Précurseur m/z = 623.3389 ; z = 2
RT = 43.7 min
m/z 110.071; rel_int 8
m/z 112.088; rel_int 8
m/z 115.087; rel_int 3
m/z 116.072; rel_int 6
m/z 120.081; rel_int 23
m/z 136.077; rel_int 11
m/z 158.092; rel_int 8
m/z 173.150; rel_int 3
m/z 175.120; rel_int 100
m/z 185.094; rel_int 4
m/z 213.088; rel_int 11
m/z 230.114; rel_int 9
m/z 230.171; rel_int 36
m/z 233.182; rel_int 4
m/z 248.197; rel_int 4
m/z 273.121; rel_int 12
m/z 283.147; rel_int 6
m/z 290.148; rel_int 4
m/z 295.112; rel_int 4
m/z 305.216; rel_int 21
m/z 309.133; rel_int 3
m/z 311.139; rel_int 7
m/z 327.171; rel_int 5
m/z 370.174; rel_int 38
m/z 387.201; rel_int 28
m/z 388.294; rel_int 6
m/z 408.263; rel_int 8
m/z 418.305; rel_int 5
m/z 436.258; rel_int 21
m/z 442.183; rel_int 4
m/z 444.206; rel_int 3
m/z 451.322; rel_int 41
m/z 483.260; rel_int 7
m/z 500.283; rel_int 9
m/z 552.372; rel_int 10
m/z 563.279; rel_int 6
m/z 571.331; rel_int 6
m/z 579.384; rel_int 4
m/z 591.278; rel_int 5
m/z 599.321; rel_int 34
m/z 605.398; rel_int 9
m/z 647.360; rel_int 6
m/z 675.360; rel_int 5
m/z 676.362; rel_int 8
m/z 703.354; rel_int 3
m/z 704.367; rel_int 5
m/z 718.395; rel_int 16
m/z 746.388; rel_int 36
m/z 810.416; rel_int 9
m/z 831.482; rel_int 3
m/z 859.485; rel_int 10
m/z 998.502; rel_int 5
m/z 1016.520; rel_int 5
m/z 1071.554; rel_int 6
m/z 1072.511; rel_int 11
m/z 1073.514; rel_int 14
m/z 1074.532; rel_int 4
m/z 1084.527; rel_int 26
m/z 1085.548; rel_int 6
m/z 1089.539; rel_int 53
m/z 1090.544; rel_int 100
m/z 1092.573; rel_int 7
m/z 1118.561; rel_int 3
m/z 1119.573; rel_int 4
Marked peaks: 175.120 is y_1, 290.148 is y_2, 387.201 is y_3, 500.283 is y_4, 647.360 is y_5, 810.416 is y_6, 436.258 is b_1, 599.321 is b_2, 746.388 is b_3, 859.485 is b_4, 1071.554 is b_6, 158.092 is y_1-NH3, 273.121 is y_2-NH3, 370.174 is y_3-NH3, 483.260 is y_4-NH3, 408.263 is a_1, 571.331 is a_2, 718.395 is a_3, 831.482 is a_4, 185.094 is int. PD-CO, 213.088 is int. PD, 283.147 is int. YF-CO, 311.139 is int. YF, 112.088 is imm(R-NH3), 120.081 is imm(F), 136.077 is imm(Y), 305.216 is tag ion
Call: [TMTpro]-MYFLPDR [near certain, 99%]
Modified residues: a TMTpro tag on the N-terminus | Elemental formula: C52[13C]7H89N11[15N]2O14S | Monoisotopic mass: 1244.6548 Da | Intensity explained: 51% | Protein match: Regulating synaptic membrane exocytosis protein 1 (Rims1, Q99NE5)

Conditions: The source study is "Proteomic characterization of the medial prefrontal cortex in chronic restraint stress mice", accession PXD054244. The biological source of the sample is Mus musculus. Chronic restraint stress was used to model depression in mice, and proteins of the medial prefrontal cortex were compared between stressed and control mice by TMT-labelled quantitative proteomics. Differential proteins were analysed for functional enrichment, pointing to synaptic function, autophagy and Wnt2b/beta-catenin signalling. The sample: material: medial prefrontal cortex. Proteins were proteolysed with trypsin. Analysis was carried out on Orbitrap Fusion Lumos.